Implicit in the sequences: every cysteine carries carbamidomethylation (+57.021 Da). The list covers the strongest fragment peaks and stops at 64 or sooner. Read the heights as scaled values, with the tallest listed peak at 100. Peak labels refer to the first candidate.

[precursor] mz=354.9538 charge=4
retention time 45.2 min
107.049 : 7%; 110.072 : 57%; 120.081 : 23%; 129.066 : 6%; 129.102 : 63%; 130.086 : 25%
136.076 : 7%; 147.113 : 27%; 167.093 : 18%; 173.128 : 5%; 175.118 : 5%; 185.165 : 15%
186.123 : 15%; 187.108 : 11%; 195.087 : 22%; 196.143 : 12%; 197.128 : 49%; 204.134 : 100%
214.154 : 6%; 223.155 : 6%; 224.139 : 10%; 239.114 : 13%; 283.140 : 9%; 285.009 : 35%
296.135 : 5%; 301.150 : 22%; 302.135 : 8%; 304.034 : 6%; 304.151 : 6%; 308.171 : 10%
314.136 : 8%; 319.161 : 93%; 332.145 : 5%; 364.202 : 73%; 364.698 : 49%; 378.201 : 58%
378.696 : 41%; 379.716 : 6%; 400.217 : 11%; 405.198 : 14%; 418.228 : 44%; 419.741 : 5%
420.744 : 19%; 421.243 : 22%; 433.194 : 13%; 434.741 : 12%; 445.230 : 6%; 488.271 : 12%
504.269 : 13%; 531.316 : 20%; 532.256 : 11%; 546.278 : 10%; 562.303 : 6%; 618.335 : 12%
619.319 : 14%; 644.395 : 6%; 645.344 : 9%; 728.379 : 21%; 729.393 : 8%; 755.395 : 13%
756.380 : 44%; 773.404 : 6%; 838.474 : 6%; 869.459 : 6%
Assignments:
* 147.113 = y1 +K
* 204.134 = y2 +G
* 319.161 = y3 +N(+0.98)
* 418.228 = y4 +V
* 531.316 = y5 +L
* 644.395 = y6 +I
* 838.474 = y8 +GH
* 419.741 = y8 2+
* 488.271 = y9 2+ +H
* 773.404 = b7
* 129.102 = y1-H2O
* 130.086 = y1-NH3
* 186.123 = y2-H2O
* 187.108 = y2-NH3
* 301.150 = y3-H2O
* 302.135 = y3-NH3
* 400.217 = y4-H2O
* 224.139 = b2-H2O
* 562.303 = b5-NH3
* 618.335 = b6-H2O
* 619.319 = b6-NH3
* 755.395 = b7-H2O
* 756.380 = b7-NH3
* 378.201 = b7-H2O 2+
* 378.696 = b7-NH3 2+
* 869.459 = b8-NH3
* 434.741 = b8-H2O 2+
* 214.154 = a2
* 167.093 = int. HG-CO
* 195.087 = int. HG
* 239.114 = int. TH
* 296.135 = int. THG
* 308.171 = int. GHI
* 332.145 = int. HGH
* 433.194 = int. THGH
* 445.230 = int. HGHI
* 110.072 = immonium H
Putative IDs: {"QLVTHGHILVN(+0.98)GK": "very high, 99%"}
Mods: deamidation on N11
Precursor error: -1.7 ppm
Matched intensity: 65%
Cleavages seen: 8 of 12
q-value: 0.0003
Observed mass: 1415.786 Da

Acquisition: The sample originates from Helicobacter cinaedi CCUG 18818 = ATCC BAA-847. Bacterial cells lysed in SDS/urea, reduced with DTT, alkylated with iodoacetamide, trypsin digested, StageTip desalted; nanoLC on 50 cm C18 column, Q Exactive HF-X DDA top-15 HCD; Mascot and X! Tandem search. The sample: strain: ATCC BAA-847. The enzyme used for digestion was trypsin.